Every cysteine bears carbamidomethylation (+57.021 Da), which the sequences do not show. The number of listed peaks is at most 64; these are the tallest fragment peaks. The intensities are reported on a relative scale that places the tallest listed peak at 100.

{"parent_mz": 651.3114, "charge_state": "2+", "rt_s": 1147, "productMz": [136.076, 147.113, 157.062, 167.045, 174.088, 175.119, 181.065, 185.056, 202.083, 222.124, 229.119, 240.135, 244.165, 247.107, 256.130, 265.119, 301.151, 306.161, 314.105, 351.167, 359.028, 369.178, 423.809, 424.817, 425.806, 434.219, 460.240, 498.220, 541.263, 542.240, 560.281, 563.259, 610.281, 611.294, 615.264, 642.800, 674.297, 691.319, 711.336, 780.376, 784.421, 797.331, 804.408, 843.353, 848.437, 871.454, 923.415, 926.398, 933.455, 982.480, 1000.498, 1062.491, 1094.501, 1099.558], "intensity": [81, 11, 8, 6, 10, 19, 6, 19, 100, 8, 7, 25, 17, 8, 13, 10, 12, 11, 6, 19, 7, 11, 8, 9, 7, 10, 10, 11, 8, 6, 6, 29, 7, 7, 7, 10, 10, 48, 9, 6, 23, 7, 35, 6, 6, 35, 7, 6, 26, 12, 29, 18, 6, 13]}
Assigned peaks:
  175.119 y1
  222.124 b2-H2O
  240.135 b2
  306.161 y2
  351.167 b3-H2O
  369.178 b3
  434.219 y3
  498.220 b4
  563.259 y4
  642.800 prec-NH3²⁺
  674.297 y5-NH3
  691.319 y5
  804.408 y6
  933.455 y7
  1062.491 y8
Suggested sequence: [Gln->pyro-Glu]-QKEELQEQMR
Match confidence: 0.99
Modifications: cyclisation to pyroglutamate on the N-terminus
Elemental formula: C53H88N16O20S
Calculated mass: 1300.6082 Da
Error: +0.1 ppm
Matched intensity: 34%
Bond coverage: 8 of 9
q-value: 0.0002
Likely co-fragmented peptide: SNVESPNISEPK [z=2] - y1 147.113, b2 202.083, y2 244.165, b3 301.151, y4 460.240, y7 784.421, y8 871.454, y9 1000.498

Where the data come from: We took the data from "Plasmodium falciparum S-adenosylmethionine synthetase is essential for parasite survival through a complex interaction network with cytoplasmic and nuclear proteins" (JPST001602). Peptides were generated by digestion with trypsin. Note that fragmentation was by HCD.